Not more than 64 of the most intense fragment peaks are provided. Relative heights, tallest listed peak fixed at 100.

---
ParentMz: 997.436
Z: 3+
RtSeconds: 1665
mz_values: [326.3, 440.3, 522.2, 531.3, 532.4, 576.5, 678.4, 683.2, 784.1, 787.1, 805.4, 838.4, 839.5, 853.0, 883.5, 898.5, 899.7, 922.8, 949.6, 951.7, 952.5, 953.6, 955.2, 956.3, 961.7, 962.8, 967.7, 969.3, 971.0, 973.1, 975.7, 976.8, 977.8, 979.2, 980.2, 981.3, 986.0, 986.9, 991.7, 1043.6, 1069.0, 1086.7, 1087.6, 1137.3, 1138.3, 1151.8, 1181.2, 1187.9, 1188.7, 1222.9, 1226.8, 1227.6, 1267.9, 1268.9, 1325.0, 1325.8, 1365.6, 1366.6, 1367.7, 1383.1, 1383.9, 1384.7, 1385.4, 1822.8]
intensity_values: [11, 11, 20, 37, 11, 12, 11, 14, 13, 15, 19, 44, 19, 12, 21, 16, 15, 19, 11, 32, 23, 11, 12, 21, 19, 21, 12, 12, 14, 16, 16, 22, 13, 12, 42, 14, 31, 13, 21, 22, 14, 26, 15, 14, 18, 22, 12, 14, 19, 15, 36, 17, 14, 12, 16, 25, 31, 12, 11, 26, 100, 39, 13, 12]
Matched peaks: 531.3 y4, 838.4 y6 +C[+47.9847]R, 951.7 y7 +L, 1151.8 y9 +SL, 576.5 y9 2+, 1086.7 y18 2+, 1137.3 y19 2+ +T, 1187.9 y20 2+ +T, 1267.9 y21 2+ +C[+57.0215], 922.8 y23 3+ +AC[+57.0215], 1226.8 b10, 784.1 b13 2+ +RPS, 440.3 b4-NH3, 1365.6 b11-NH3, 955.2 b17-H2O 2+ or y24 3+, 991.7 prec-H2O 3+, 532.4 y4 M+1, 839.5 y6 M+1, 952.5 y7 M+1, 1366.6 b11-NH3 M+1
Best hit: QPAC[+57.0215]C[+57.0215]TTSC[+57.0215]C[+57.0215]RPSSSVSLLC[+47.9847]RPVC[+57.0215]R
Conf.: 0.85
Alternatives: other (0.15)
Formula: C114H196N40O42S6
Calculated mass: 2989.2755 Da
Measured neutral mass: 2989.286 Da
Residues the ladder does not order: Q1-P2, A3-C4, S8-C10, R11-S13, S14-V16, S17-L18, C20-R21, P22-R25

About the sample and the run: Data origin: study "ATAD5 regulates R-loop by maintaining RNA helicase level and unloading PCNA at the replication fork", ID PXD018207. The sample was sourced from Homo sapiens. Conditions of this sample: strain: HEK293T; material: nuclear extract; extract: Strep-Tactin pull-down. Proteolysis: trypsin. Precursors were fragmented using CID; instrument: Orbitrap Fusion Lumos. Expect fragment mass errors of up to 0.5 m/z.